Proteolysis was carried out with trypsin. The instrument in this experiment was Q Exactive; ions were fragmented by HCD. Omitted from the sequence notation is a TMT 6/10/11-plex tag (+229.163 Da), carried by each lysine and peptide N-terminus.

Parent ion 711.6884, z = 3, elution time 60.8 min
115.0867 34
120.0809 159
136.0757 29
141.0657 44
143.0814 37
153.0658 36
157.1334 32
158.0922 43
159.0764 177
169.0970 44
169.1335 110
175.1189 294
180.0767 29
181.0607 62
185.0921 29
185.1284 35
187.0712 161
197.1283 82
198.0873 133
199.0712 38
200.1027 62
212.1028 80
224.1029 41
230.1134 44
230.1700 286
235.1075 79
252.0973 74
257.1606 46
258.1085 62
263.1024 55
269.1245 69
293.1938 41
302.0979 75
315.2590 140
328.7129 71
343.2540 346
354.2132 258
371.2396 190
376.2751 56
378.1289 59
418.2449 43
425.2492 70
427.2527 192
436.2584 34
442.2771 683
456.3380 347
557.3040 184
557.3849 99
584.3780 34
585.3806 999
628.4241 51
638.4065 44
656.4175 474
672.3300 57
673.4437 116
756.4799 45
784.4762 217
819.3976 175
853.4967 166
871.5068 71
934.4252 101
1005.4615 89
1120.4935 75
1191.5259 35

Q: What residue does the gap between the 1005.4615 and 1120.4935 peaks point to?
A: Peak-to-peak difference 115.0320; matches aspartate (D), residue mass 115.0269.

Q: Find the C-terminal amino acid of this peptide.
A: Arginine, symbol R.

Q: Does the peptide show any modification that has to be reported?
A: No reportable modification.

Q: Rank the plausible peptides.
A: ILEAQSAADADFDDAPVR, fairly confident, 90%

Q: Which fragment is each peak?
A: 115.0867 int(AA-28), 120.0809 imm. F, 141.0657 int(SA-18), 143.0814 int(AA), 158.0922 y1-17, 159.0764 int(SA), 169.0970 int(AP), 169.1335 int(PV-28), 175.1189 y1, 187.0712 int(AD), 197.1283 int(PV), 200.1027 int(AQ), 212.1028 int(SAA-18), 230.1134 int(SAA), 230.1700 intact tag, 235.1075 int(DF-28), 257.1606 y2-17, 258.1085 int(AAD), 263.1024 int(DF), 302.0979 int(DAD), 315.2590 a1, 343.2540 b1, 354.2132 y3-17, 371.2396 y3, 378.1289 int(DFD), 425.2492 y4-17, 442.2771 y4, 456.3380 b2, 557.3040 y5, 557.3849 a3, 585.3806 b3, 628.4241 a4, 638.4065 b4-18, 656.4175 b4, 672.3300 y6, 756.4799 a5, 784.4762 b5, 819.3976 y7, 853.4967 b6-18, 871.5068 b6, 934.4252 y8, 1005.4615 y9, 1120.4935 y10, 1191.5259 y11

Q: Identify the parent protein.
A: Transmembrane protein (KIW84_072066, A0A9D4VL80, Pisum sativum), residues 70 to 87.

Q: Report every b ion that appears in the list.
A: b1, b2, b3, b4, b5 and b6.

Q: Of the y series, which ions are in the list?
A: y1, y3, y4, y5, y6, y7, y8, y9, y10 and y11.

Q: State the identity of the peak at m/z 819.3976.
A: The annotation at m/z 819.3976 is y7, which stands for the last 7 residues (FDDAPVR), charge 1+.